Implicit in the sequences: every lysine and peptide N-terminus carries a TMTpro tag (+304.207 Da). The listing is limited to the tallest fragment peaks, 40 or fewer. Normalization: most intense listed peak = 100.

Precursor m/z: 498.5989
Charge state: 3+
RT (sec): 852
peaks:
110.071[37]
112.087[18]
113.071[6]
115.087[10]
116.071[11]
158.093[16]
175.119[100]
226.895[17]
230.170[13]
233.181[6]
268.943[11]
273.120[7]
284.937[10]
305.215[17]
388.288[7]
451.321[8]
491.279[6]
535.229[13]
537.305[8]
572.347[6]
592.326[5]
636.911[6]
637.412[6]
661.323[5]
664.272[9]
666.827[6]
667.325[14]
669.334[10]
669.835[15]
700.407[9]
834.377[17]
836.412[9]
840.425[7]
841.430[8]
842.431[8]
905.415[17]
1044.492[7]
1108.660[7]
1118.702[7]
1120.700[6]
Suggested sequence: QRAGLENMDR
Probability correct: 0.99
Calculated mass: 1492.7741 Da
Precursor mass error: +0.5 ppm
Intensity explained: 49%
Bonds covered: 6 of 9
Protein: Fatty-acid amide hydrolase 1 (FAAH, O00519)
Protein's organism: Homo sapiens
Precursor neutral mass: 1492.775 Da
Fragment assignments: 112.09 immonium R-NH3; 158.09 y1-NH3; 175.12 y1; 273.12 y2-NH3; 305.22 intact tag; 535.23 y4; 537.31 b7^2+; 572.35 b2-NH3; 664.27 y5; 700.41 b4-NH3; 834.38 y7; 905.42 y8; 1044.49 y9-NH3

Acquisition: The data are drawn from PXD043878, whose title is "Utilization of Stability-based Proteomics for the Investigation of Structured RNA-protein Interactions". The origin of the sample is Homo sapiens. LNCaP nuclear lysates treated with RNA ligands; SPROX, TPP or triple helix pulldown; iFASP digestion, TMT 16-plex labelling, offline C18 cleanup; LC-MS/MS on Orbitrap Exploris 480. Sample details: strain: LNCaP; material: nuclear lysate. The proteins underwent trypsin digestion. MS/MS on Orbitrap Exploris 480, fragmentation by HCD.